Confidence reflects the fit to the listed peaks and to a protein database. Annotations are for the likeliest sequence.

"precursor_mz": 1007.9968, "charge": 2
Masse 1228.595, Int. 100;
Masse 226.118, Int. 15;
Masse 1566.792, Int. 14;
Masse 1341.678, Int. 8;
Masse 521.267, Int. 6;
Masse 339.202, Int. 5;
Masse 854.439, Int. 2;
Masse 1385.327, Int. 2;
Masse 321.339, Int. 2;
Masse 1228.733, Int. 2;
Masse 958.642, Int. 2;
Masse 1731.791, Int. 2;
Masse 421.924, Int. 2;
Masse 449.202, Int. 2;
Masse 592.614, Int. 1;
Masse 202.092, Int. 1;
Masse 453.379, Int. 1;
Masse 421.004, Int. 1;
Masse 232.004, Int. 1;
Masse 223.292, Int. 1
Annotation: y5 = 521.267, y8 +YAV = 854.439, y11 +PYN = 1228.595, y12 +L = 1341.678, y14 +PQ = 1566.792, b4 = 449.202, internal PQ = 226.118, internal PQL = 339.202
Putative peptide: VDFSPQLPYNYAVTASSR (90%)
Formula: C91H135N23O29; Theoretical neutral mass: 2013.9796 Da; Precursor mass error: -0.3 ppm; Cleavages seen: 5 of 17; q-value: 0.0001; Protein: U3 small nucleolar RNA-associated protein 15 homolog (Utp15, Q8C7V3); Residues: 44-61; Protein's organism: Mus musculus; Measured neutral mass: 2013.979 Da; Order not shown by the fragments: V1-S4, P5-Q6, P8-N10, Y11-V13, T14-R18

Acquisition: The sample derives from Mus musculus. Recorded for this sample: material: RNA pull-down eluate from differentiated neuronal cell lysate; extract: desthiobiotinylated RNA affinity purification. Enzymatic digestion was performed using trypsin. What were the spectra measured on? Q Exactive HF. These are deconvoluted peaks, so an ion of higher charge, the precursor included, can appear at its 1+ m/z.